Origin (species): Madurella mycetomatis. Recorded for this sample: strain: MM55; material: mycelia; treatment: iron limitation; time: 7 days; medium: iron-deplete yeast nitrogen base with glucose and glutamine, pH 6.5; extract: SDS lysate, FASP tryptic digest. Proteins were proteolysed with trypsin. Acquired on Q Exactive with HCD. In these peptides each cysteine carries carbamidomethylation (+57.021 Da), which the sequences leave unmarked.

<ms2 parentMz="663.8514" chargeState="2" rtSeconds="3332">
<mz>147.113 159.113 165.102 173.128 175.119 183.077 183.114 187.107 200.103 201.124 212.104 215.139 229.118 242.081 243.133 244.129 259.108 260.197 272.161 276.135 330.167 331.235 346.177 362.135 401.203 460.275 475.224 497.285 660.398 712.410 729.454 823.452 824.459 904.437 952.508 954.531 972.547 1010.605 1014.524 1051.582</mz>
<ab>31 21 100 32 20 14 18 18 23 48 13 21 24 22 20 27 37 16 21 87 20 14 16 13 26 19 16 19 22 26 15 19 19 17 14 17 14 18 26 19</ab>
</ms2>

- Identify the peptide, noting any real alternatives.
  FQVEYSLEAIK, high

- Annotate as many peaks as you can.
  276.135 (b2), 259.108 (b2-NH3), 147.113 (y1), 401.203 (internal-SLEA), 660.398 (y6), 330.167 (internal-SLE), 460.275 (y4), 824.459 (y7 iso1), 1051.582 (y9), 823.452 (y7), 260.197 (y2), 331.235 (y3), 952.508 (y8)

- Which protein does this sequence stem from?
  Proteasome subunit alpha type (MMYC01_205557, A0A175W134), residues 22 to 32.

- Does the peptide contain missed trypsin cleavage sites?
  None.